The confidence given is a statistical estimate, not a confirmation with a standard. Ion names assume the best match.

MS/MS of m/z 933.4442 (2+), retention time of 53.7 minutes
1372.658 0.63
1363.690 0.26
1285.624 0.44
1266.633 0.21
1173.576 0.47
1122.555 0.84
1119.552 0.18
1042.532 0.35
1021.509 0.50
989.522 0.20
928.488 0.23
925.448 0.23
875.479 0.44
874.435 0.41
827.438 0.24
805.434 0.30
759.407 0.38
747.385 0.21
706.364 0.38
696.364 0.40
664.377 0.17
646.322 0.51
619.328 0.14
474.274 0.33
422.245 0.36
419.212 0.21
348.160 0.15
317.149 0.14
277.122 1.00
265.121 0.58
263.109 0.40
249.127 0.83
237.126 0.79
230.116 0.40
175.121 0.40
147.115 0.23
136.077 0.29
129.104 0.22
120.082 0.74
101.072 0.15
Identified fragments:
immonium Q 101.072
immonium F 120.082
immonium Y 136.077
y1+ 175.121
internal-TQ 230.116
a2+ 237.126
internal-TF 249.127
b2+ 265.121
internal-TQS 317.149
b3-H2O+ 348.160
y4+ 474.274
y6+ 646.322
y7+ 759.407
y8+ 874.435
y9+ 1021.509
y10+ 1122.555
y11+ 1285.624
y12+ 1372.658
Matches:
1) TYTQSYTFDIGDAIDR, 99%
Molecular formula: C82H120N20O30
Share of listed intensity explained: 55%
Backbone bonds with an ion: 10 of 15
Measured neutral mass: 1864.874 Da
Order not shown by the fragments: T1-Y2, T3-Q4, G11-D12, A13-D15

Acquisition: The sample: material: bacterial cells; medium: meat simulation medium; time: exponential growth phase. Proteolytic enzyme: trypsin. Mass spectrometer: Q Exactive HF-X. Fragmentation method: HCD.